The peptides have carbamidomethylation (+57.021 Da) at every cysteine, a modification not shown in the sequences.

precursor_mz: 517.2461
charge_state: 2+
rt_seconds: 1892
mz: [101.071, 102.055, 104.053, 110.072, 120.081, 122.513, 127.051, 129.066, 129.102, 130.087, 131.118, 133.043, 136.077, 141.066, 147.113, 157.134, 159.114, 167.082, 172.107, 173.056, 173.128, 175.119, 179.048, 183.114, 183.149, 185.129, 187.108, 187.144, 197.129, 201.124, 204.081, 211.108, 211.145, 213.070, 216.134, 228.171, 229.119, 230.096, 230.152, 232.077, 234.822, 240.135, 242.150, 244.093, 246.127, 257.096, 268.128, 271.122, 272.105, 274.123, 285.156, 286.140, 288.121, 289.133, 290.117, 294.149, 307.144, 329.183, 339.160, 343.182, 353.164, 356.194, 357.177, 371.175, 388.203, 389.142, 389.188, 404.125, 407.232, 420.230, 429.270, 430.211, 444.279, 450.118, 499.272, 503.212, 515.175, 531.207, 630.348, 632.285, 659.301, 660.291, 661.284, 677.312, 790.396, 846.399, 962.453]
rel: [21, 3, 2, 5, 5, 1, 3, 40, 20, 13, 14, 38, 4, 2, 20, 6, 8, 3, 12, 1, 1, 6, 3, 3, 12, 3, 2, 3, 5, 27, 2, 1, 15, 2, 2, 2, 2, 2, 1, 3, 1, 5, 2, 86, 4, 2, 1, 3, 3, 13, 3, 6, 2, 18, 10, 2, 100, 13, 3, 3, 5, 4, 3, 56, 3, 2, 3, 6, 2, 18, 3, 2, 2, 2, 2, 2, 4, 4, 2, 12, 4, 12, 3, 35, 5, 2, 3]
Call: AGDLCPLCK [near certain, 99%]
Modified residues: only the fixed ones; Elemental formula: C42H72N12O14S2; Calculated monoisotopic mass: 1032.4732 Da; Precursor mass error: +4.3 ppm; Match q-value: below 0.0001; Protein match: Proline--tRNA ligase (proS, A0AA87NRP9); Location: 395-403; Precursor neutral mass: 1032.478 Da; Residues whose order the peaks leave open: C5-P6
Annotation: y2 (307.144); b3 (244.093); int. LCP (371.175); b2 (129.066); immonium C(cam) (133.043); y5 (677.312); int. DL-CO (201.124); a2 (101.071); y1-H2O (129.102); y1 (147.113); y3 (420.230); y2-H2O (289.133); int. PL (211.145); int. LC (274.123); a4 (329.183); y1-NH3 (130.087); y5-NH3 (660.291); int. PL-CO (183.149); y2-NH3 (290.117); int. GDL (286.140); y6 (790.396); int. LC-CO (246.127); int. CPLC (531.207); b4 (357.177); y5++ (339.160); y8 (962.453); int. DL (229.119); y4-H2O (499.272); int. GD (173.056)

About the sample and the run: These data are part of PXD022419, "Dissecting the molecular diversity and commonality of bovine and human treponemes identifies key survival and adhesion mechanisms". Sample conditions: material: cell pellet. The proteins had been digested by trypsin. The mass spectrometer was Q Exactive.